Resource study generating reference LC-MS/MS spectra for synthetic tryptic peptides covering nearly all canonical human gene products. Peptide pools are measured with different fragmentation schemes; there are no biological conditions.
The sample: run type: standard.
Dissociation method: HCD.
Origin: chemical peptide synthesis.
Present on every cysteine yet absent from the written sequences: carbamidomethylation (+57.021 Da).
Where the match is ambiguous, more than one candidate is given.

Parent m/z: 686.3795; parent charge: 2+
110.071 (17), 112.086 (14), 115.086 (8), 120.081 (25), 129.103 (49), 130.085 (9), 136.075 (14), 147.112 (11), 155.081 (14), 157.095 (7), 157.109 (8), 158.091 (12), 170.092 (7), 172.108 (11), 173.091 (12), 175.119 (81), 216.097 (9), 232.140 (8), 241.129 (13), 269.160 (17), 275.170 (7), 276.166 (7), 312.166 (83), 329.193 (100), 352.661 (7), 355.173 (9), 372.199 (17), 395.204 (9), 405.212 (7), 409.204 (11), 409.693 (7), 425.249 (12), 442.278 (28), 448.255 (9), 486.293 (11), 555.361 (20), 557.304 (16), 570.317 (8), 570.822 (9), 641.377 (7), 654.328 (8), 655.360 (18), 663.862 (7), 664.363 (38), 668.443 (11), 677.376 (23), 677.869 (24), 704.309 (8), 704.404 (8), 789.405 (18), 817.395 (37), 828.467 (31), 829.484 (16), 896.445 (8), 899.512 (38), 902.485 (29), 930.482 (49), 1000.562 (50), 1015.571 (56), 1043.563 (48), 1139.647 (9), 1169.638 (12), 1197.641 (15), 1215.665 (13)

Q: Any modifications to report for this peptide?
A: No, none to report.

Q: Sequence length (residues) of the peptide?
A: Number of residues: 13.

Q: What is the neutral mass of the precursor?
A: Evaluating 2 × (m/z − 1.00728) gives 1370.744 Da.

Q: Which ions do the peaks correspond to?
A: 112.086 = imm. R-NH3, 155.081 = int PG, 157.109 = y1-H2O, 158.091 = y1-NH3, 173.091 = int TA, 175.119 = y1, 216.097 = b3, 232.140 = y2, 312.166 = y3-NH3, 329.193 = y3, 352.661 = b7++, 355.173 = b4-NH3, 372.199 = b4, 409.204 = b8++, 425.249 = y4-NH3, 442.278 = y4, 555.361 = y5, 570.317 = y10-NH3++, 570.822 = y10-NH3++ iso1, 668.443 = y6, 677.376 = prec-H2O++, 677.869 = prec-NH3++, 704.309 = b7, 789.405 = a8, 817.395 = b8, 828.467 = y7, 899.512 = y8, 902.485 = a9, 930.482 = b9, 1000.562 = y9, 1015.571 = a10, 1043.563 = b10, 1139.647 = y10-NH3, 1169.638 = a12, 1197.641 = b12

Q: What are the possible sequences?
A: GGTRTACLLLPGR (high)

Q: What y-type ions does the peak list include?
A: y1, y2, y3, y4, y5, y6, y7, y8 and y9.